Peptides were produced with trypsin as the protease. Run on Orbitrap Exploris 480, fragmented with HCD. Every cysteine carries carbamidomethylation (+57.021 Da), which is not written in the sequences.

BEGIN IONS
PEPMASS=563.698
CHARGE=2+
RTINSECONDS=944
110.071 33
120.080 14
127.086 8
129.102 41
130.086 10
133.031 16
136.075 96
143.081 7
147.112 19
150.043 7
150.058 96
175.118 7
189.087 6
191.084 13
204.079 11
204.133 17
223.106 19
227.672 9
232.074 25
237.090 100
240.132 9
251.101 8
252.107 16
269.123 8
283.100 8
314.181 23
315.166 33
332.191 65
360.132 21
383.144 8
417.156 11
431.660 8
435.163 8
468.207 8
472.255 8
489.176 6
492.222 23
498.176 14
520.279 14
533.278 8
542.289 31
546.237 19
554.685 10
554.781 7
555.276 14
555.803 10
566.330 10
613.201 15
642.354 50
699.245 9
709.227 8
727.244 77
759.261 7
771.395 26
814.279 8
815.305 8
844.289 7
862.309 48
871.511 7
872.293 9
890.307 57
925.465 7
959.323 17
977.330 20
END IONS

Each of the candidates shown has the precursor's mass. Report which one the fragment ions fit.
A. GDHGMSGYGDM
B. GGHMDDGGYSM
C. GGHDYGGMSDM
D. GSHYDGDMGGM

B. b and y ions with a match: 6 for A, 10 for B, 6 for C and 3 for D.

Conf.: 99%
Annotation: y(1) +M = 150.058, y(2) +S = 237.090, b(3) +GGH = 252.107, b(4) +M = 383.144, b(5) +D = 498.176, b(6) +D = 613.201, b(8) +GG = 727.244, b(9) +Y = 890.307, b(10) +S = 977.330, b(10)^2+ = 489.176, b(8)-H2O = 709.227, b(9)-H2O = 872.293, b(10)-H2O = 959.323, a(8) = 699.245, a(9) = 862.309, internal YS-CO = 223.106, internal YS = 251.101, imm. H = 110.071, imm. Y = 136.075